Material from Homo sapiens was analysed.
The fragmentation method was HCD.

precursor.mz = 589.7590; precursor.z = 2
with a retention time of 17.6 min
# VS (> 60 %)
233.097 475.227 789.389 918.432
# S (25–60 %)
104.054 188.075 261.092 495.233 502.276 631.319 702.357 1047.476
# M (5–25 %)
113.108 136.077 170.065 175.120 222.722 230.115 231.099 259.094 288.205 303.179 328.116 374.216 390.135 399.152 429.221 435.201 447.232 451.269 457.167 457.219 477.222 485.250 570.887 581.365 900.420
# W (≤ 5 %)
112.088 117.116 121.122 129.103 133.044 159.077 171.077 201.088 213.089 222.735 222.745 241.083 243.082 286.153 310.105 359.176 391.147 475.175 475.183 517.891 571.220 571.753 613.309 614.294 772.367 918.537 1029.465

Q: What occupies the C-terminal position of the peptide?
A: R, arginine.

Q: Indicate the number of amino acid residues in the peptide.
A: The peptide has 10 residues.

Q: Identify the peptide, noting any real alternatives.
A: MEESAEQAQR - 99%

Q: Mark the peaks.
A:
104.054	imm M
112.088	imm R-NH3
159.077	internal-SA
175.120	y(1)
201.088	internal-AE
231.099	internal-EE-CO
233.097	a(2)
241.083	internal-EE-H2O
243.082	b(2)-H2O
259.094	internal-EE
261.092	b(2)
286.153	y(2)-NH3
303.179	y(2)
374.216	y(3)
390.135	b(3)
485.250	y(4)-NH3
502.276	y(4)
613.309	y(5)-H2O
614.294	y(5)-NH3
631.319	y(5)
702.357	y(6)
772.367	y(7)-NH3
789.389	y(7)
900.420	y(8)-H2O
918.432	y(8)
1029.465	y(9)-H2O
1047.476	y(9)

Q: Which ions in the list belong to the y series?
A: y1, y2, y3, y4, y5, y6, y7, y8 and y9.

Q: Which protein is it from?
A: Dynamin-3 (DNM3, Q9UQ16), residues 715 to 724; number of other genes with the same peptide: 2.

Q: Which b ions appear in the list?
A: b2 and b3.